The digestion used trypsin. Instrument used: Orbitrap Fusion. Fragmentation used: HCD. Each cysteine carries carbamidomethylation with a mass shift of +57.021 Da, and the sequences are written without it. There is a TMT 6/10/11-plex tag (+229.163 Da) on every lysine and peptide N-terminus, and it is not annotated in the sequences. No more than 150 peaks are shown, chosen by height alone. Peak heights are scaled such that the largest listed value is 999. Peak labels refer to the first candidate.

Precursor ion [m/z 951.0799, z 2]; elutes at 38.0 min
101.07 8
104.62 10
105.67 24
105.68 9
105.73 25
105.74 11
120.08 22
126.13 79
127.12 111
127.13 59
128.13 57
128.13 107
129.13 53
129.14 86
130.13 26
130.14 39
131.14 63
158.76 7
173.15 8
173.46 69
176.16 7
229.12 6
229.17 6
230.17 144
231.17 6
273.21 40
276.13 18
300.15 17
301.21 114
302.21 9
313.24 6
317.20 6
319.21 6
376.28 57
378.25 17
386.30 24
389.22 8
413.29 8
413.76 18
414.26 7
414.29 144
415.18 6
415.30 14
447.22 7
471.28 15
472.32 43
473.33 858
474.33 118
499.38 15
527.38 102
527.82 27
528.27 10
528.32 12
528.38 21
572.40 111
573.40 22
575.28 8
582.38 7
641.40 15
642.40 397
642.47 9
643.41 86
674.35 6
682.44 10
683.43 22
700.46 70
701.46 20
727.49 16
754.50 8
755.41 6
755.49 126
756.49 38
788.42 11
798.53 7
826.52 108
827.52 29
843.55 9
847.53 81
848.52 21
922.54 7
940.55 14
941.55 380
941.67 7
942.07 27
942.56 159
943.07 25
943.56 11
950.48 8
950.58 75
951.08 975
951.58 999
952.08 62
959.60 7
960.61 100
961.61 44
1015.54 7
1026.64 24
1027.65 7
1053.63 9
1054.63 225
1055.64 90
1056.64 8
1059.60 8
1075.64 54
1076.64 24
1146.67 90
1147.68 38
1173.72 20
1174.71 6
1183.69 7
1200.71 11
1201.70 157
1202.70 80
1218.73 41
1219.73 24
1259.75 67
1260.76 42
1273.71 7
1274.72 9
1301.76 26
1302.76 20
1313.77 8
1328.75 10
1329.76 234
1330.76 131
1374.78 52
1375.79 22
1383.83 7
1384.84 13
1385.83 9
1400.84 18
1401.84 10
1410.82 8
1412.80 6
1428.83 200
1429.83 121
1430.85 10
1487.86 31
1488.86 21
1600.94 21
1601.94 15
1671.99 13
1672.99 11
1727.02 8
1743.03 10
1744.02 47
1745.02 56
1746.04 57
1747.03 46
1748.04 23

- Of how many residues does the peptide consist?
  It contains 13 residues.

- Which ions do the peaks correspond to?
  m/z 376.28: y1
m/z 473.33: y2
m/z 572.40: y3
m/z 700.46: y4
m/z 847.53: y5
m/z 960.61: y6
m/z 1075.64: y7
m/z 1146.67: y8
m/z 1259.75: y9
m/z 1374.78: y10
m/z 1487.86: y11
m/z 1600.94: y12
m/z 301.21: b1
m/z 414.29: b2
m/z 527.38: b3
m/z 642.40: b4
m/z 755.49: b5
m/z 826.52: b6
m/z 941.55: b7
m/z 1054.63: b8
m/z 1201.70: b9
m/z 1329.76: b10
m/z 1428.83: b11
m/z 682.44: y4-H2O
m/z 683.43: y4-NH3
m/z 1183.69: b9-H2O
m/z 1410.82: b11-H2O
m/z 273.21: a1
m/z 386.30: a2
m/z 499.38: a3
m/z 727.49: a5
m/z 798.53: a6
m/z 1026.64: a8
m/z 1301.76: a10
m/z 1400.84: a11
m/z 942.07: prec-H2O²⁺
m/z 951.08: prec²⁺
m/z 229.12: LD internal
m/z 276.13: FQ internal
m/z 300.15: DIA internal
m/z 389.22: LFQ internal
m/z 415.18: DIAD internal
m/z 447.22: ADLF internal
m/z 101.07: imm. Q
m/z 120.08: imm. F
m/z 230.17: cleaved tag
m/z 126.13: reporter ion
m/z 127.12: reporter ion
m/z 127.13: reporter ion
m/z 128.13: reporter ion
m/z 128.13: reporter ion
m/z 129.13: reporter ion
m/z 129.14: reporter ion
m/z 130.13: reporter ion
m/z 130.14: reporter ion
m/z 131.14: reporter ion
m/z 231.17: cleaved tag iso1
m/z 302.21: b1 iso1
m/z 415.30: b2 iso1
m/z 474.33: y2 iso1
m/z 573.40: y3 iso1
m/z 643.41: b4 iso1
m/z 701.46: y4 iso1
m/z 756.49: b5 iso1
m/z 827.52: b6 iso1
m/z 848.52: y5 iso1
m/z 942.56: b7 iso1
m/z 943.56: b7 iso2
m/z 951.58: prec²⁺ iso1
m/z 952.08: prec²⁺ iso2
m/z 961.61: y6 iso1
m/z 1027.65: a8 iso1
m/z 1055.64: b8 iso1
m/z 1056.64: b8 iso2
m/z 1076.64: y7 iso1
m/z 1147.68: y8 iso1
m/z 1202.70: b9 iso1
m/z 1260.76: y9 iso1
m/z 1302.76: a10 iso1
m/z 1330.76: b10 iso1
m/z 1375.79: y10 iso1
m/z 1401.84: a11 iso1
m/z 1429.83: b11 iso1
m/z 1430.85: b11 iso2
m/z 1488.86: y11 iso1
m/z 1601.94: y12 iso1

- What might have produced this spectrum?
  ALLDIADLFQVPK
Match probability: 0.99
Competing matches: none in contention